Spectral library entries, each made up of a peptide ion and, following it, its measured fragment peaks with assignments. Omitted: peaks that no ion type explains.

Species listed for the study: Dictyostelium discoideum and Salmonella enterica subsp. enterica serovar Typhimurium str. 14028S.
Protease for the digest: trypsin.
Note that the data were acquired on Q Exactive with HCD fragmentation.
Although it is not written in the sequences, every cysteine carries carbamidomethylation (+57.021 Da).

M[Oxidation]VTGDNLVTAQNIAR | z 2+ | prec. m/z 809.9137
158.091, 2.2 = y1-17
175.118, 16.3 = y1
183.112, 11.5 = b2-64
201.122, 5.0 = internal VT
219.115, 95.4 = a2
228.133, 2.3 = internal NL
246.154, 16.0 = y2
247.110, 51.1 = b2
274.103, 2.5 = internal TGD
284.160, 10.2 = b3-64
348.157, 22.1 = b3
359.238, 6.9 = y3
388.144, 5.0 = internal TGDN
456.204, 5.4 = b5-64
520.204, 6.7 = b5
601.339, 14.8 = y5
617.218, 6.7 = b6-17
634.246, 4.6 = b6
672.375, 25.3 = y6
683.329, 5.5 = b7-64
730.304, 5.2 = b7-17
747.326, 8.0 = b7
756.391, 2.2 = y7-17
773.422, 100.0 = y7
872.491, 69.8 = y8
985.574, 22.4 = y9
1099.617, 23.8 = y10
1214.652, 8.3 = y11
1254.632, 2.1 = y12-17
1271.663, 37.1 = y12
1355.695, 8.0 = y13-17
1372.711, 48.0 = y13
Confidence: 99%

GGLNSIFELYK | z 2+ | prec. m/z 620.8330
120.080, 37.5 = immonium F
129.102, 27.9 = y1-18
130.085, 19.0 = y1-17
136.075, 19.9 = immonium Y
147.112, 20.3 = y1
202.082, 15.9 = internal NS
228.133, 33.7 = b3
277.117, 24.4 = internal FE
310.175, 32.6 = y2
390.200, 31.3 = internal IFE
423.259, 33.1 = y3
552.305, 20.2 = y4
699.364, 100.0 = y5
899.481, 28.1 = y7
1013.521, 28.7 = y8
1126.602, 15.8 = y9
Confidence: 99%

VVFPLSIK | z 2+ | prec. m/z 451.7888
120.081, 39.3 = immonium F
129.102, 9.1 = y1-18
130.086, 3.9 = y1-17
147.112, 15.5 = y1
171.149, 100.0 = a2
173.128, 4.1 = internal LS-28
183.148, 3.6 = internal PL-28
199.143, 41.7 = b2
201.122, 2.6 = internal LS
211.143, 3.9 = internal PL
217.133, 3.7 = internal FP-28
245.127, 3.9 = internal FP
260.197, 3.0 = y2
279.186, 15.2 = y5^2
280.165, 7.5 = internal PLS-18
298.175, 7.2 = internal PLS
347.227, 17.5 = y3
352.717, 2.1 = y6^2
358.209, 1.8 = internal FPL
393.248, 6.4 = y7-18^2
411.258, 1.9 = internal PLSI
445.243, 4.1 = internal FPLS
460.309, 9.9 = y4
557.363, 47.1 = y5
686.418, 7.6 = y6-18
704.431, 59.9 = y6
803.497, 10.9 = y7
Confidence: 99%